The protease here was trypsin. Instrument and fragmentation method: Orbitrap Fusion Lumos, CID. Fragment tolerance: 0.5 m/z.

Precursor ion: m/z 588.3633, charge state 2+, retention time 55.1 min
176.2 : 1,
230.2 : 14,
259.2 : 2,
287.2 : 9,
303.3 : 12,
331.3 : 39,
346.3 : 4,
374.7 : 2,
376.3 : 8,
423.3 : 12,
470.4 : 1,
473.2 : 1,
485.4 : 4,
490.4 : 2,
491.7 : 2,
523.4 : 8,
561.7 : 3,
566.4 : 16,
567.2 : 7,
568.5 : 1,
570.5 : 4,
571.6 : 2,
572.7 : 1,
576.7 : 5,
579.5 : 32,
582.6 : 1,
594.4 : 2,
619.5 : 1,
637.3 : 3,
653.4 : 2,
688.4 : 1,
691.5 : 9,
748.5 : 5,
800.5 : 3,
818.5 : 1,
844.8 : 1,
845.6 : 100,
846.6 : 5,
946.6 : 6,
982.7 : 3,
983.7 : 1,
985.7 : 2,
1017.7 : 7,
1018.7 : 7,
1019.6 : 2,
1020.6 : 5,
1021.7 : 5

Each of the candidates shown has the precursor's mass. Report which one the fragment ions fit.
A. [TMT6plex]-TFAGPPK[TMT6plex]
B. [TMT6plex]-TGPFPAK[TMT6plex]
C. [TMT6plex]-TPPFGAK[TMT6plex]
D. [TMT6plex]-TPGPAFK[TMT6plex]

The answer is D, [TMT6plex]-TPGPAFK[TMT6plex].

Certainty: high
Assigned peaks: 845.6 y6, 331.3 b1, 579.5 precursor-H2O 2+, 303.3 a1, 423.3 y6 2+, 691.5 y4, 376.3 y1, 523.4 y2, 748.5 y5, 846.6 y6 13C, 346.3 y4 2+, 485.4 b3, 800.5 b6, 653.4 b5, 594.4 y3